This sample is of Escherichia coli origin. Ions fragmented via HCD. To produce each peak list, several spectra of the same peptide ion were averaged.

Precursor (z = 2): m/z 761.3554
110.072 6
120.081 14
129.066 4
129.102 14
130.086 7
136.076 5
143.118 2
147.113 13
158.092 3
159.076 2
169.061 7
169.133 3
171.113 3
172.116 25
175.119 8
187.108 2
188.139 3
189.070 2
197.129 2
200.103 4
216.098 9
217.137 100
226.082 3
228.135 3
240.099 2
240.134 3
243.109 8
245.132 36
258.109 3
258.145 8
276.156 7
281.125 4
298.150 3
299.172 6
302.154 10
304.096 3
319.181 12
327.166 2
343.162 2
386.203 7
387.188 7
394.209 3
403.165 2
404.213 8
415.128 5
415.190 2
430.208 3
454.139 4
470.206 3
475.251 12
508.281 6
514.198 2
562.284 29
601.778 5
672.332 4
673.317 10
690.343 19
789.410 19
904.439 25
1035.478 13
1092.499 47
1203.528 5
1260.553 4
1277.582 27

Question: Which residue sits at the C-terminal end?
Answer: Residue: lysine (K).

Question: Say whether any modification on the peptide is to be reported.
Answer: No.

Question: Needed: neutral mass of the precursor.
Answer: Taking the proton mass 1.00728 off the m/z and then multiplying by 2 gives 1520.696 Da.

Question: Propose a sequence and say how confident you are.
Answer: {"MLGQGMDVQSAQEK": "confident"}

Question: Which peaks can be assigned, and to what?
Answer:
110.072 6 n/a
120.081 14 n/a
129.066 4 n/a
129.102 14 y1-H2O
130.086 7 y1-NH3
136.076 5 n/a
143.118 2 int. LG-CO
147.113 13 y1
158.092 3 n/a
159.076 2 int. SA
169.061 7 n/a
169.133 3 n/a
171.113 3 int. LG
172.116 25 n/a
175.119 8 n/a
187.108 2 n/a
188.139 3 n/a
189.070 2 int. GM
197.129 2 n/a
200.103 4 int. AQ
216.098 9 int. QS
217.137 100 a2
226.082 3 n/a
228.135 3 int. VQ
240.099 2 int. QE-H2O
240.134 3 n/a
243.109 8 int. GQG
245.132 36 b2
258.109 3 int. QE
258.145 8 y2-H2O
276.156 7 y2
281.125 4 n/a
298.150 3 n/a
299.172 6 int. LGQ
302.154 10 b3
304.096 3 int. GMD
319.181 12 n/a
327.166 2 n/a
343.162 2 int. DVQ
386.203 7 y3-H2O
387.188 7 y3-NH3
394.209 3 n/a
403.165 2 int. GMDV
404.213 8 y3
415.128 5 n/a
415.190 2 int. QSAQ
430.208 3 b4
454.139 4 n/a
470.206 3 b5-NH3
475.251 12 y4
508.281 6 n/a
514.198 2 n/a
562.284 29 y5
601.778 5 y11-H2O++
672.332 4 y6-H2O
673.317 10 y6-NH3
690.343 19 y6
789.410 19 y7
904.439 25 y8
1035.478 13 y9
1092.499 47 y10
1203.528 5 y11-NH3
1260.553 4 y12-NH3
1277.582 27 y12

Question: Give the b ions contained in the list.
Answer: b2, b3 and b4.

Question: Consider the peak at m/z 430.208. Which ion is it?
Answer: The m/z 430.208 peak is b4, meaning the first 4 residues (MLGQ), charge 1+.